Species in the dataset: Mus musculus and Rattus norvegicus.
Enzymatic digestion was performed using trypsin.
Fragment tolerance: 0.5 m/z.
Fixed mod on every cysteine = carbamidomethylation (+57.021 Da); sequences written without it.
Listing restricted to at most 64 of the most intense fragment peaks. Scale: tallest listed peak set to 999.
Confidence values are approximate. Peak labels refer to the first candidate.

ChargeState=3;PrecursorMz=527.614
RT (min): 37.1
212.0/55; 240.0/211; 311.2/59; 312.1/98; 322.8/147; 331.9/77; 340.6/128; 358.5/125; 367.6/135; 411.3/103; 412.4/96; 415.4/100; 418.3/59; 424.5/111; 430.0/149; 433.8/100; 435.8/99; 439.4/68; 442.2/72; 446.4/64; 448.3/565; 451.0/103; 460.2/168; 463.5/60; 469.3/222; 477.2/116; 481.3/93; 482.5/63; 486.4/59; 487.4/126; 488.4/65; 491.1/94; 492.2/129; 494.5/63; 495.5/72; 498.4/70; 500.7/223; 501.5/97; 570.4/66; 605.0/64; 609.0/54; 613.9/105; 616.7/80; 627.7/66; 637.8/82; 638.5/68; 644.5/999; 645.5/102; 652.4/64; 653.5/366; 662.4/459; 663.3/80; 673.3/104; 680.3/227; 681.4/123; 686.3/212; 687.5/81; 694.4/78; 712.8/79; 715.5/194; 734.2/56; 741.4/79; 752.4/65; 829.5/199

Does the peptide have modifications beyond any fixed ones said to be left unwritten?
None to report.

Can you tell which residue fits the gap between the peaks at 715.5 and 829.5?
The gap is 114.0, which matches asparagine (N), residue mass 114.0.

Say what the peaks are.
446.4 y4+; 644.5 y6+; 322.8 y6++; 715.5 y7+; 358.5 y7++; 829.5 y8+; 415.4 y8++; 451.0 y9++; 613.9 y13++; 662.4 y14++; 752.4 b8+; 433.8 b9++; 469.3 b10++; 653.5 y14-H2O++ or a7+; 645.5 y6+ iso1

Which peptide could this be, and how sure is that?
1) EQPPAGTANAPTVSIK: 99%

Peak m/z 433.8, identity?
The annotation at m/z 433.8 is b9++, which stands for the first 9 residues (EQPPAGTAN), charge 2+.

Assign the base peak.
m/z 644.5 is due to y6+, that is, the last 6 residues (PTVSIK), charge 1+.

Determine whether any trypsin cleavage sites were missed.
No site was missed.